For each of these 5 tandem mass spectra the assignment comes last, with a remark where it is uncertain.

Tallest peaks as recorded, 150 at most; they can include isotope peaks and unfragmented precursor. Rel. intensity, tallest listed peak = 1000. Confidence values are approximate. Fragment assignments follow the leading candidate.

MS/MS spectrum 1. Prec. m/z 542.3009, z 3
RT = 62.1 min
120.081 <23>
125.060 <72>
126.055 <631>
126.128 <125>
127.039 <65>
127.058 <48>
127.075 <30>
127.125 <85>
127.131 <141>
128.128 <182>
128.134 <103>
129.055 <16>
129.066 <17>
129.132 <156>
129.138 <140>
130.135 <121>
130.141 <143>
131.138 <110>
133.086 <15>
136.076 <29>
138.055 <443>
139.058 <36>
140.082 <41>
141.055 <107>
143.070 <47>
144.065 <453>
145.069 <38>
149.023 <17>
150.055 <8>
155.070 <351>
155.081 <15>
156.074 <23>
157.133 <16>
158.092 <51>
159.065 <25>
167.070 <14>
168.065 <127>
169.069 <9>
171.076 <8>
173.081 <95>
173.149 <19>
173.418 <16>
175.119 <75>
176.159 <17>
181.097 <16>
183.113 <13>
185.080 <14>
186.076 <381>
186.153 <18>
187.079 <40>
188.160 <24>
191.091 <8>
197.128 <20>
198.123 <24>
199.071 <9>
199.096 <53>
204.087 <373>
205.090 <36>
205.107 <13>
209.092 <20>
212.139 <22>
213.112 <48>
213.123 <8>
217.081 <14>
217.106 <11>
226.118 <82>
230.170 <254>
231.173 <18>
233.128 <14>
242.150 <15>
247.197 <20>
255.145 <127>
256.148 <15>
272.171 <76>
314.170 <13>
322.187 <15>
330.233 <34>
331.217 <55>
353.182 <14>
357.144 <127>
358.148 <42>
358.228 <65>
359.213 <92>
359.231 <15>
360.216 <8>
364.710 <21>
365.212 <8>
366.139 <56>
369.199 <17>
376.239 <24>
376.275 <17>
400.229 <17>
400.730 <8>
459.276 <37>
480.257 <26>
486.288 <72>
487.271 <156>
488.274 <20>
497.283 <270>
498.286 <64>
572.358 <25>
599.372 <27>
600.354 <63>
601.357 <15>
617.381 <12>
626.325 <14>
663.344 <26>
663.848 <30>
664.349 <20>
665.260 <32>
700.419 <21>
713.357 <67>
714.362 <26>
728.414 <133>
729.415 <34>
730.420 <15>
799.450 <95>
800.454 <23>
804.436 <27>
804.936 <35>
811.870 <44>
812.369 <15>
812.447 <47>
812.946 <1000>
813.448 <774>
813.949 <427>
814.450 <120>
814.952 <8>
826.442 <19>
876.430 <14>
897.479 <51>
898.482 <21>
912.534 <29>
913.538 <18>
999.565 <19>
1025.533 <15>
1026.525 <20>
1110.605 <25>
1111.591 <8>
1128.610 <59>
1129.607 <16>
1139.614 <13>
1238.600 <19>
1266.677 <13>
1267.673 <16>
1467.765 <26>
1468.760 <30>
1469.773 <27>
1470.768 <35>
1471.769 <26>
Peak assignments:
mz,ion
175.119,y1 +R
272.171,y2 +P
400.229,y3 +Q
497.283,y4 +P
626.325,y5 +E
713.357,y6 +S
826.442,y7 +L
897.479,y8 +A
1025.533,y9 +Q
1267.673,y11 +Q[Deamidated]L
358.228,b1 +[TMT6plex]-Q
487.271,b2 +Q[Deamidated]
600.354,b3 +L
728.414,b4 +Q
799.450,b5 +A
912.534,b6 +L
999.565,b7 +S
1128.610,b8 +E
158.092,y1-NH3
255.145,y2-NH3
480.257,y4-NH3
1110.605,b8-H2O
1111.591,b8-NH3
330.233,a1
459.276,a2
572.358,a3
700.419,a4
812.946,p 2+
230.170,whole tag
126.128,reporter ion
127.125,reporter ion
127.131,reporter ion
128.128,reporter ion
128.134,reporter ion
129.132,reporter ion
129.138,reporter ion
130.135,reporter ion
130.141,reporter ion
131.138,reporter ion
231.173,whole tag isotope
256.148,y2-NH3 isotope
359.231,b1 isotope
488.274,b2 isotope
498.286,y4 isotope
601.357,b3 isotope
714.362,y6 isotope
729.415,b4 isotope
730.420,b4 2nd isotope
800.454,b5 isotope
813.448,p 2+ isotope
813.949,p 2+ 2nd isotope
814.450,p 2+ 3rd isotope
898.482,y8 isotope
913.538,b6 isotope
1129.607,b8 isotope
Likeliest peptide: [TMT6plex]-QQ[Deamidated]LQALSEPQPR (tentative); or [TMT6plex]-Q[Deamidated]QLQALSEPQPR (doubtful); or [TMT6plex]-QQLQ[Deamidated]ALSEPQPR (doubtful)
The site of the modification is ambiguous.

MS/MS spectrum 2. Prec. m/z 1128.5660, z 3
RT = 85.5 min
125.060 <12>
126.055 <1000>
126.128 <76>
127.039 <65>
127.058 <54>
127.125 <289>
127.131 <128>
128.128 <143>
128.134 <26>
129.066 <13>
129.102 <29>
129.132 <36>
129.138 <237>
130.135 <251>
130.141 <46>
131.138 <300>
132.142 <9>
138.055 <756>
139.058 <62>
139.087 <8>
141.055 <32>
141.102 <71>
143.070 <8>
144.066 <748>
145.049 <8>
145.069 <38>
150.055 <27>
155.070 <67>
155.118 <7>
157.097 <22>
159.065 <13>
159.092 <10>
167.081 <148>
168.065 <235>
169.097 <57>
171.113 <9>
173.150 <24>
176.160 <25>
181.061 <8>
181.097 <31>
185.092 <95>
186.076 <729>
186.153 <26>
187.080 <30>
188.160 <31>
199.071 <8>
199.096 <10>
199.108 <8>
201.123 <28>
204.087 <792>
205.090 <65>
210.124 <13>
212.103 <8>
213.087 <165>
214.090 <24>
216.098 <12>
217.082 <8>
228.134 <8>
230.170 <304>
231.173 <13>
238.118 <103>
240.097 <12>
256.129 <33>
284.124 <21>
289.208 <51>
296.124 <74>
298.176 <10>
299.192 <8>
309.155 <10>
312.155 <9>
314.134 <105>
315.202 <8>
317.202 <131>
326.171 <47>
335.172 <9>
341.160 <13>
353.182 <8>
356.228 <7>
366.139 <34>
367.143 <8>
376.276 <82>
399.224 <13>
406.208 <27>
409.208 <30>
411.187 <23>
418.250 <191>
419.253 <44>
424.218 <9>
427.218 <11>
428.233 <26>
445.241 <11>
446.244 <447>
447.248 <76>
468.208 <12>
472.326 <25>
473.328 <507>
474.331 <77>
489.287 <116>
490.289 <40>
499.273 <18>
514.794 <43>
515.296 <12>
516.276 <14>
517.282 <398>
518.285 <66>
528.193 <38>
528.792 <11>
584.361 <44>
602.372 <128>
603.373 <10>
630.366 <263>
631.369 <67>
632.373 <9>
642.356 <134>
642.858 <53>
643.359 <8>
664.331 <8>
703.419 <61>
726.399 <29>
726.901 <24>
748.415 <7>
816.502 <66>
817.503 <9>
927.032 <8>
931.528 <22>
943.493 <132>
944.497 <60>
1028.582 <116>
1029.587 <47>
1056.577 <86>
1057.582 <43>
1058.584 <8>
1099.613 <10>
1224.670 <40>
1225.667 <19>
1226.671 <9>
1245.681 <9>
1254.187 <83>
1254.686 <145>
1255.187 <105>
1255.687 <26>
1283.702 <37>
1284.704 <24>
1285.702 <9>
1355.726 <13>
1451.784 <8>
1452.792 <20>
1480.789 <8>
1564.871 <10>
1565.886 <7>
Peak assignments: -
Likeliest peptide: none found

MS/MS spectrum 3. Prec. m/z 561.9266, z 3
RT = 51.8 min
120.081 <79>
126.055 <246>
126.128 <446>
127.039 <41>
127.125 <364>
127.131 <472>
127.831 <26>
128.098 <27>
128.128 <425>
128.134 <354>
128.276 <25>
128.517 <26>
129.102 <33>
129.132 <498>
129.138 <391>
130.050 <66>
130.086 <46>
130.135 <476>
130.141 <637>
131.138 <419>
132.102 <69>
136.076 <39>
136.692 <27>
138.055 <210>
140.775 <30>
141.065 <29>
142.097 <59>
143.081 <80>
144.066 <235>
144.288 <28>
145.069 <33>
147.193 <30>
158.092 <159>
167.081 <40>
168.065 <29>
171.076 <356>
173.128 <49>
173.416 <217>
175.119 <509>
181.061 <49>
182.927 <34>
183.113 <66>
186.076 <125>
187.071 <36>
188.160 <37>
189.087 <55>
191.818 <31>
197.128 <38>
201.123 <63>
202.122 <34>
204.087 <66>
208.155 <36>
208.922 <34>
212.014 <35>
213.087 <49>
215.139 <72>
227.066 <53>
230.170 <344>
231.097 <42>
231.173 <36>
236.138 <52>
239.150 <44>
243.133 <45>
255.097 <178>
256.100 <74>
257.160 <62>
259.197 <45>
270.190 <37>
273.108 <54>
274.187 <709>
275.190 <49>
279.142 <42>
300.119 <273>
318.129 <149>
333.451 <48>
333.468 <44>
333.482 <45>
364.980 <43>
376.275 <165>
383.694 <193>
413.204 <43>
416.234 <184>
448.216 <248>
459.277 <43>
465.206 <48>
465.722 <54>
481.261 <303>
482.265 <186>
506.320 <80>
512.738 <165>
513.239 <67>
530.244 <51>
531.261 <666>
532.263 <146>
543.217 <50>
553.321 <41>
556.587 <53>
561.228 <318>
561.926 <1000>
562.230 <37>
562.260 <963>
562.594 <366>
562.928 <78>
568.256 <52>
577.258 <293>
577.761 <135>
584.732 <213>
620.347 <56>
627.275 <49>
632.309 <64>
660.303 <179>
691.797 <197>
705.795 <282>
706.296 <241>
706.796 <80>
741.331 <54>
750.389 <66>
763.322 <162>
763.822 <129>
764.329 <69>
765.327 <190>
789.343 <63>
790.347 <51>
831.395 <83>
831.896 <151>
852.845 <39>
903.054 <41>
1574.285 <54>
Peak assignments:
mz,ion
175.119,y1 +R
274.187,y2 +V
448.216,y7 2+
512.738,y8 2+ +E
577.258,y9 2+ +E
416.234,b2 +[TMT6plex]-GE
531.261,b3 +D
660.303,b4 +E
789.343,b5 +E
158.092,y1-NH3
257.160,y2-NH3
568.256,y9-H2O 2+
259.197,a1
632.309,a4
561.926,p 3+
230.170,whole tag
126.128,reporter ion
127.125,reporter ion
127.131,reporter ion
128.128,reporter ion
128.134,reporter ion
129.132,reporter ion
129.138,reporter ion
130.135,reporter ion
130.141,reporter ion
131.138,reporter ion
231.173,whole tag isotope
275.190,y2 isotope
513.239,y8 2+ isotope
532.263,b3 isotope
562.260,p 3+ isotope
562.594,p 3+ 2nd isotope
562.928,p 3+ 3rd isotope
577.761,y9 2+ isotope
790.347,b5 isotope
Likeliest peptide: [TMT6plex]-GEDEEENNLEVR + a sodium ion in place of a proton (+21.982 Da) (site open) (fairly confident)

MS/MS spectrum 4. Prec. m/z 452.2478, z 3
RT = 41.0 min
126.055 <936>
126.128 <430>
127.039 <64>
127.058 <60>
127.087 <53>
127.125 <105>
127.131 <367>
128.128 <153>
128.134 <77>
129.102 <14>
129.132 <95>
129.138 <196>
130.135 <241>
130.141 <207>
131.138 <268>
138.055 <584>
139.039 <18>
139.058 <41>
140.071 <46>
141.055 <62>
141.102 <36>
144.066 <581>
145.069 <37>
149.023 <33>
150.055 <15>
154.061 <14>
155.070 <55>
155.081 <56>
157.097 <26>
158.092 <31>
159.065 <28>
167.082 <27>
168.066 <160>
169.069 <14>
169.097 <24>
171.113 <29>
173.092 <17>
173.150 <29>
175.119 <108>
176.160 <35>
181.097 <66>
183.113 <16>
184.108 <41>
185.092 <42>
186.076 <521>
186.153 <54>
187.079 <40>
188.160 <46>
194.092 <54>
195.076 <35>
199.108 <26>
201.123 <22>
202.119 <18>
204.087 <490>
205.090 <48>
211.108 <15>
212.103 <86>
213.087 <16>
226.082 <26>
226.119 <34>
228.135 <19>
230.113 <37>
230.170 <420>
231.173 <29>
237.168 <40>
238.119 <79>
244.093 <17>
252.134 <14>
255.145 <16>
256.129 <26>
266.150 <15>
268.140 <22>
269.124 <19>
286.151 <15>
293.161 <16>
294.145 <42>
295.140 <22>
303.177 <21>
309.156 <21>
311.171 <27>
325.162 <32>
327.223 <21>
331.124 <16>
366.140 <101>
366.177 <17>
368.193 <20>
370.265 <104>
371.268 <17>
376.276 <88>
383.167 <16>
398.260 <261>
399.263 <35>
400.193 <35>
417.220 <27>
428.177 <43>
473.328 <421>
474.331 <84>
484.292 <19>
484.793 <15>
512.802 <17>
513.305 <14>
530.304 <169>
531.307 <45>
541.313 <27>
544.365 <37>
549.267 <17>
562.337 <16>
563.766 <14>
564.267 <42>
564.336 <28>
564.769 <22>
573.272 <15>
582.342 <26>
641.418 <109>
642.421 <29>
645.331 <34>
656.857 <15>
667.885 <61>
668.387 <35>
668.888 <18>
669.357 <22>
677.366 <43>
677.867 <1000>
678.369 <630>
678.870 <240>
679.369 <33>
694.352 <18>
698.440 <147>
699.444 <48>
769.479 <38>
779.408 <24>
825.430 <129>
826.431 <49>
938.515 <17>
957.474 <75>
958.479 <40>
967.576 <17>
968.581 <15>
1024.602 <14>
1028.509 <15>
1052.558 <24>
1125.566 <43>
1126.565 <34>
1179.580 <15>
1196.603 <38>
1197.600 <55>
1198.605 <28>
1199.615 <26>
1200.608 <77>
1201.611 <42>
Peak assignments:
mz,ion
175.119,y1 +R
303.177,y2 +Q
417.220,y3 +N
530.304,y4 +L
645.331,y5 +D
957.474,y8 +PSQ
1028.509,y9 +A
327.223,b1 +[TMT6plex]-P
398.260,b2 +A
582.342,b4 +PS
825.430,b6 +QD
938.515,b7 +L
1052.558,b8 +N
158.092,y1-NH3
286.151,y2-NH3
400.193,y3-NH3
564.336,b4-H2O
370.265,a2
677.867,p 2+
230.170,whole tag
126.128,reporter ion
127.125,reporter ion
127.131,reporter ion
128.128,reporter ion
128.134,reporter ion
129.132,reporter ion
129.138,reporter ion
130.135,reporter ion
130.141,reporter ion
131.138,reporter ion
231.173,whole tag isotope
371.268,a2 isotope
399.263,b2 isotope
531.307,y4 isotope
678.369,p 2+ isotope
678.870,p 2+ 2nd isotope
679.369,p 2+ 3rd isotope
826.431,b6 isotope
958.479,y8 isotope
Likeliest peptide: [TMT6plex]-PAPSQDLNQR (fairly confident)

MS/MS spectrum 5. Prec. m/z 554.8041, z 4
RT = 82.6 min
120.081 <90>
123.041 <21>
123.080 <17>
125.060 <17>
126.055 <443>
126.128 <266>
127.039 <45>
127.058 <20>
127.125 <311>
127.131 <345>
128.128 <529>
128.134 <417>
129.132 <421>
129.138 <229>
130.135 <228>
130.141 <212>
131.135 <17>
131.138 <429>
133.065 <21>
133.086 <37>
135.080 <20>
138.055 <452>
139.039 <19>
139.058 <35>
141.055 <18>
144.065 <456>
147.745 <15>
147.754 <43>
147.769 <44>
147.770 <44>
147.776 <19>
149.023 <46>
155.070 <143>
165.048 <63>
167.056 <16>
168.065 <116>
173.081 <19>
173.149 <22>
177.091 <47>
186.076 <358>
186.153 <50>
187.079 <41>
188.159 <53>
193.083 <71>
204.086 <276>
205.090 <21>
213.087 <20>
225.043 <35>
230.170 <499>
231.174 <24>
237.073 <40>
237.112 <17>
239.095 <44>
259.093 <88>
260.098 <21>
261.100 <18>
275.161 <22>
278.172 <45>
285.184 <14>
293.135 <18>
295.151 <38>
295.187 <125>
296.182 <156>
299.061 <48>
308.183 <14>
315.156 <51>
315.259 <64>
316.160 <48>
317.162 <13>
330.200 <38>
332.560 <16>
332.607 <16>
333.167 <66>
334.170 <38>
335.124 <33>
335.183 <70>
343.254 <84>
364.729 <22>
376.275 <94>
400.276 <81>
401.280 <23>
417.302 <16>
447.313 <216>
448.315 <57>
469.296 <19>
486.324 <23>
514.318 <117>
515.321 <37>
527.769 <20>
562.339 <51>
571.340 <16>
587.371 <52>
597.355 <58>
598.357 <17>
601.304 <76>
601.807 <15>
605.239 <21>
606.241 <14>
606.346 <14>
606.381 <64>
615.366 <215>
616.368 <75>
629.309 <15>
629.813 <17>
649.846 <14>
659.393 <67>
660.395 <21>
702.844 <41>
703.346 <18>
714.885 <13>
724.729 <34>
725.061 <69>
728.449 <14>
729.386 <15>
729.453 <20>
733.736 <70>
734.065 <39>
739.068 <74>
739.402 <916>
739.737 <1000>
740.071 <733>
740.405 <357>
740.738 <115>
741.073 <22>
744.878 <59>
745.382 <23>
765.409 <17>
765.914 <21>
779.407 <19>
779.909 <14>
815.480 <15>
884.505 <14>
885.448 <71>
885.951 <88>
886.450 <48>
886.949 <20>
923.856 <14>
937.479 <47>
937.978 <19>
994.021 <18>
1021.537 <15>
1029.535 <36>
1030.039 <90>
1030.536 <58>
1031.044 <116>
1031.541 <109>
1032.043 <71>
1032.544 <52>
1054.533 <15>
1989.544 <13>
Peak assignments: -
Likeliest peptide: no confident match

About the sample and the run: The analysed material came from Homo sapiens. The enzyme used for digestion was trypsin.